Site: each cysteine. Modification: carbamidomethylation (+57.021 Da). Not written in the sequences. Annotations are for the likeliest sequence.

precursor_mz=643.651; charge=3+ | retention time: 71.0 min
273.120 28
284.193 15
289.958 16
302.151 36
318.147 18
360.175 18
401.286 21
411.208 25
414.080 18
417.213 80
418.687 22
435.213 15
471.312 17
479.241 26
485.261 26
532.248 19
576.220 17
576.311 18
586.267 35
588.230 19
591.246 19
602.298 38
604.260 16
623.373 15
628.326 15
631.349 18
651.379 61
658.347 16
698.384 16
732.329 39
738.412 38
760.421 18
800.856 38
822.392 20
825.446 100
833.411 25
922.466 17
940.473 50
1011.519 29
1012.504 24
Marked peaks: b2 (318.147) | y3 (401.286) | b3 (417.213) | b4-NH3 (586.267) | y5 (651.379) | b5 (732.329) | y6 (738.412) | y7 (825.446) | y8-H2O (922.466) | y8 (940.473) | y9 (1011.519)
What it could be:
- (+26)-QYVWESVADSSSYLIR [0.90]
Mods: an acetaldehyde adduct on the N-terminus; Monoisotopic mass: 1927.9316 Da; Backbone bonds with an ion: 9 of 15; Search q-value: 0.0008; Measured neutral mass: 1927.931 Da; Stretches of unproven order: Q1-Y2, W4-E5, S6-V7, S12-Y13, L14-R16

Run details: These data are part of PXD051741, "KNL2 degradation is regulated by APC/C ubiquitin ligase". Derived from Arabidopsis thaliana. Enzyme: trypsin. Measured on maXis.